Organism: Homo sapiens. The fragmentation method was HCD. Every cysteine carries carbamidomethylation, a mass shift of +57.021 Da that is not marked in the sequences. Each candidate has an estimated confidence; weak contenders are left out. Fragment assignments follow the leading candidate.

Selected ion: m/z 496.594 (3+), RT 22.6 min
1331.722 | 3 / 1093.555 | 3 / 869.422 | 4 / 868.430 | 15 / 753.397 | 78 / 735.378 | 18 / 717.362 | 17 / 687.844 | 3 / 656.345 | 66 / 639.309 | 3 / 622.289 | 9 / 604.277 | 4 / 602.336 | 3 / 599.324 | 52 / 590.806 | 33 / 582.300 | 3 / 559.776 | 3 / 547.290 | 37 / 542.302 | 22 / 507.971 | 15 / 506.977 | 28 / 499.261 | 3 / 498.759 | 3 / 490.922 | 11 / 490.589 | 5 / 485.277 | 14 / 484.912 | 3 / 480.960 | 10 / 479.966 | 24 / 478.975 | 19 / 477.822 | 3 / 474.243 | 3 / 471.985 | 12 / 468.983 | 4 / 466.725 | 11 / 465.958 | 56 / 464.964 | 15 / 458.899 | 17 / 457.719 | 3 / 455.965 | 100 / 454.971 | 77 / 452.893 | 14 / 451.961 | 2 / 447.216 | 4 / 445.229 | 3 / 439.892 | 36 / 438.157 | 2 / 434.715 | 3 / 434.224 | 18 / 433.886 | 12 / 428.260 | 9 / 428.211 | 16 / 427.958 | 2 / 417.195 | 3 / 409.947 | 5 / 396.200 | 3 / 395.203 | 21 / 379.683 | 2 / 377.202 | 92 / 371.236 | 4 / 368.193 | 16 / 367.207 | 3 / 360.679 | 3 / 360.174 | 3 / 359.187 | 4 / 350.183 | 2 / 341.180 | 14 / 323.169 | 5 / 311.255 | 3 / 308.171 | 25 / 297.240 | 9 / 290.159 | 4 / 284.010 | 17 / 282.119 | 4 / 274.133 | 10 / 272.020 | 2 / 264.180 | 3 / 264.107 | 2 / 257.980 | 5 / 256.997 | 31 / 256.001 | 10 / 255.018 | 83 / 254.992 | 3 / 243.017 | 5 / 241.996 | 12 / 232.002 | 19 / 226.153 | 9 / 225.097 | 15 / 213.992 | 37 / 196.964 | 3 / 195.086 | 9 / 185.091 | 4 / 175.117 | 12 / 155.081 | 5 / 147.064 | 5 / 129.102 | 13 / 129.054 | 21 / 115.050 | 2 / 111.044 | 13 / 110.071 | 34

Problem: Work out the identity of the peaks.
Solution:
y9^2: 377.20
y9: 753.40
y8: 656.35
y7: 599.32
y12^2: 547.29
y14^3: 439.89
imm H: 110.07
y13^2: 590.81
b3: 308.17
y6: 542.30
b4: 395.20
b7: 735.38
b7-18: 717.36
y15^3: 458.90
int SPKD: 428.21
b7^2: 368.19
y10: 868.43
y5: 485.28
int PKD: 341.18
y1: 175.12
precursor-17^3: 490.92
y4: 428.26
precursor-18^3: 490.59
b7-18^2: 359.19
b3-18: 290.16
y3: 371.24
int GHS: 282.12
y10^2: 434.72
y11^2+i: 499.26
y7-17: 582.30
y11^2: 498.76
b9^2: 445.23
a4: 367.21
y15^2: 687.84
b5-18: 474.24
b6-18: 602.34
int GHS-18: 264.11

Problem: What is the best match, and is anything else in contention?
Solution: LGHSPKDPGGGGGPVR [0.99]